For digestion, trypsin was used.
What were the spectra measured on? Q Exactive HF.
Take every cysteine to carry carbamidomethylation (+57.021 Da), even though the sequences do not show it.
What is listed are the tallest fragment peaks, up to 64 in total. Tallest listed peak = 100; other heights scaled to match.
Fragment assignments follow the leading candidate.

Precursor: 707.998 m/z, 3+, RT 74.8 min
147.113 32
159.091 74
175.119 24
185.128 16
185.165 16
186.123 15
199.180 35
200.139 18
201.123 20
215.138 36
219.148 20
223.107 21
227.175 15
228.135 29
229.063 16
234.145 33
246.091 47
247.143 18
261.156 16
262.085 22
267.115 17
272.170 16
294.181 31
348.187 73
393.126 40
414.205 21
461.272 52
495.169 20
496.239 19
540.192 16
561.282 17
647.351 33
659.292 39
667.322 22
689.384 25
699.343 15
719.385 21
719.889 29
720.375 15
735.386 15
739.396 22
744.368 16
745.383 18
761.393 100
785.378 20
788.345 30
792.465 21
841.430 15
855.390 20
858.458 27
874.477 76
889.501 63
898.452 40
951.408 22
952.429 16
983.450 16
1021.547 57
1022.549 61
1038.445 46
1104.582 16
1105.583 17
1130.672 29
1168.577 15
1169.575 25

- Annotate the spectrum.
  immonium W 159.091
y8 1038.445
b7 898.452
a2 199.180
y1 147.113
y2 294.181
y6 788.345
y7 951.408
EYSD internal 495.169
y4 496.239
b6 735.386
b2 227.175

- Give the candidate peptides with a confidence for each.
  IIGHQWYWSYEYSDFK (99%)

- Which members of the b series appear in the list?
  b2, b6 and b7.